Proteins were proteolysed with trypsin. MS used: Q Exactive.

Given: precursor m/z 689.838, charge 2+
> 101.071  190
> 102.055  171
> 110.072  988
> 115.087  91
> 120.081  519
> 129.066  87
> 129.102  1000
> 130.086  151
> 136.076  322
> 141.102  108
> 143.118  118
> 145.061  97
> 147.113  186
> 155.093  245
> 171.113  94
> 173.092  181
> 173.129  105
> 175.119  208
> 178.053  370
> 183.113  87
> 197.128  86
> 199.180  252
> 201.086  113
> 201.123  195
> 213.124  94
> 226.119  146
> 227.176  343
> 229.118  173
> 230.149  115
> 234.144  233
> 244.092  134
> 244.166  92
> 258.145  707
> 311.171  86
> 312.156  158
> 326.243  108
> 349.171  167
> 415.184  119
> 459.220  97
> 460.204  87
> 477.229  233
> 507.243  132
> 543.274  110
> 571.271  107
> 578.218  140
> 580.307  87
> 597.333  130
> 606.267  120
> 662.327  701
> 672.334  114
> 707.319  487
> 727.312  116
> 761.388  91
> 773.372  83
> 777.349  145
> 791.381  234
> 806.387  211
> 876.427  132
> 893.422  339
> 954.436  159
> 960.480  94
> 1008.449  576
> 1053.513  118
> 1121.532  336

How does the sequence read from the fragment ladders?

The 2+ precursor at m/z 689.838 corresponds to a neutral mass of 1377.661 Da.

y series, C-terminal residue first, counted from water plus a proton (19.018):
y1 147.113: +128.095 = K
y2 234.144: +87.031 = S
y3 349.171: +115.027 = D
y4 477.229: +128.058 = Q
y5 606.267: +129.038 = E
y6 707.319: +101.052 = T
y7 806.387: +99.068 = V
y8 893.422: +87.035 = S
y9 1008.449: +115.027 = D
y10 1121.532: +113.083 = L/I
Taking the last y ion from MH+ leaves 257.14 = perhaps E + K, or R + T (order unknown)

In the b series, reading runs from the N-terminus and begins at a proton (1.007):
b2 145.061: +144.054 = perhaps G + S (order unknown)
b3 258.145: +113.084 = L/I

Partial sequence: [144.054]LLDSVTEQDSK. Any L could be I.

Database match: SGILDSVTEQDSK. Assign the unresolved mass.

144.054: SG, 144.053 by calculation
Whole peptide: calculated 1377.662 Da, measured 1377.661.

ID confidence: secure, 99%
Peaks accounted for:
imm Q: 101.071
imm E: 102.055
y1-18: 129.102
y1-17: 130.086
b2: 145.061
y1: 147.113
a3: 230.149
y2: 234.144
b3: 258.145
y3: 349.171
y4-18: 459.220
y4-17: 460.204
y4: 477.229
y5: 606.267
y6: 707.319
y7: 806.387
y8: 893.422
y9: 1008.449
y10: 1121.532